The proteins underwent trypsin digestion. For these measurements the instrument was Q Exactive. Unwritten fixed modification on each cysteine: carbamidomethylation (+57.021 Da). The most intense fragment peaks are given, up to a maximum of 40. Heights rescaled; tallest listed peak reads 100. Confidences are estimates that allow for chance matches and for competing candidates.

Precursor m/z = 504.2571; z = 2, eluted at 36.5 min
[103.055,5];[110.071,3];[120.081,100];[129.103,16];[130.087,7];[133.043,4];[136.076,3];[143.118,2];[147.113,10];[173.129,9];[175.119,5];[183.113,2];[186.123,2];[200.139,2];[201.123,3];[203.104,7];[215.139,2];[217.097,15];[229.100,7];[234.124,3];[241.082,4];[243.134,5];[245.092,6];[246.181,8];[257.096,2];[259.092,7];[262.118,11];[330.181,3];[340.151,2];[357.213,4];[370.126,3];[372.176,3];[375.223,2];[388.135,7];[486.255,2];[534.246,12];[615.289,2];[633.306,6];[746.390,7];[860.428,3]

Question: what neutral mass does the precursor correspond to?
1006.500 Da; that is (m/z − 1.00728) times 2.

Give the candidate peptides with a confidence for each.
* FNIEEEVK [99%]

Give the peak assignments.
120.08	imm F
129.10	y1-H2O
130.09	y1-NH3
147.11	y1
215.14	int(IE-CO)
234.12	a2
241.08	int(EE-H2O)
243.13	int(IE)
245.09	b2-NH3
246.18	y2
259.09	int(EE)
262.12	b2
357.21	y3-H2O
370.13	int(EEE-H2O)
372.18	int(IEE)
375.22	y3
388.14	int(EEE)
486.26	y4-H2O
633.31	y5
746.39	y6
860.43	y7

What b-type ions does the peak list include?
b2.

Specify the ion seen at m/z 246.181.
The peak at m/z 246.181 is the ion y2, which here means the last 2 residues (VK), charge 1+.